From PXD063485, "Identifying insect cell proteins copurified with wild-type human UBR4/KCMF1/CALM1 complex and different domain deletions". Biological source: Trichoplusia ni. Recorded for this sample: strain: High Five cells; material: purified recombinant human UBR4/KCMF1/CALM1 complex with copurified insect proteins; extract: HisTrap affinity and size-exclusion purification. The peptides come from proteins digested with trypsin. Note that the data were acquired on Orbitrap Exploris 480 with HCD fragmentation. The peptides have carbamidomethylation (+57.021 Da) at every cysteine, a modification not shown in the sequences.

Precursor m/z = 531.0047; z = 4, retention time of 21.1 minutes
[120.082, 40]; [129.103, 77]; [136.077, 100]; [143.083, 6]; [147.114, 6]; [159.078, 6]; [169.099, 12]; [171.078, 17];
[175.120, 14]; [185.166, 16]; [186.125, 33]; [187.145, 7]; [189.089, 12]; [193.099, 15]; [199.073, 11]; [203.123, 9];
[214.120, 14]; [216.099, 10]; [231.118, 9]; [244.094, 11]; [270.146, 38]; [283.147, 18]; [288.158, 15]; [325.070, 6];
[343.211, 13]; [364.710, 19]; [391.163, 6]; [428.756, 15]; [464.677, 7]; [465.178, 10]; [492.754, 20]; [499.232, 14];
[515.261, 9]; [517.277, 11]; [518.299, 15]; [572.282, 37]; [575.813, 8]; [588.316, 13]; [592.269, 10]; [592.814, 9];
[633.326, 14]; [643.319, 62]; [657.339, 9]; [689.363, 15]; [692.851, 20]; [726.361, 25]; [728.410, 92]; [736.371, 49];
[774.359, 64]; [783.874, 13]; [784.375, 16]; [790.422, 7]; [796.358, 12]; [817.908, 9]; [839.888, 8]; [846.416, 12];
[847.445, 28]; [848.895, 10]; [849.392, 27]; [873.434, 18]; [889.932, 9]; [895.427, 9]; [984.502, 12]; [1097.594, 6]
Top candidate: VNESGYSAESLHGSANSQKR
Chance of being right: 99%
Lower-ranked matches: none
Mods: none | Calculated mass: 2119.9883 Da | Intensity explained: 28% | Bonds covered: 13 of 19 | Protein match: Protein PRRC2C-like (LOC113493000, A0A7E5VE28) | Protein's organism: Trichoplusia ni | Residues whose order the peaks leave open: V1-N2, S14-K19
Identified fragments: 136.077 imm. Y; 175.120 y1; 186.125 a2; 214.120 b2; 216.099 int GSA; 492.754 y9++; 592.814 y11++; 657.339 y12++; 692.851 y13++; 736.371 y14++; 790.422 y7; 817.908 y15++; 846.416 y16++; 847.445 y8; 889.932 y17++; 984.502 y9; 1097.594 y10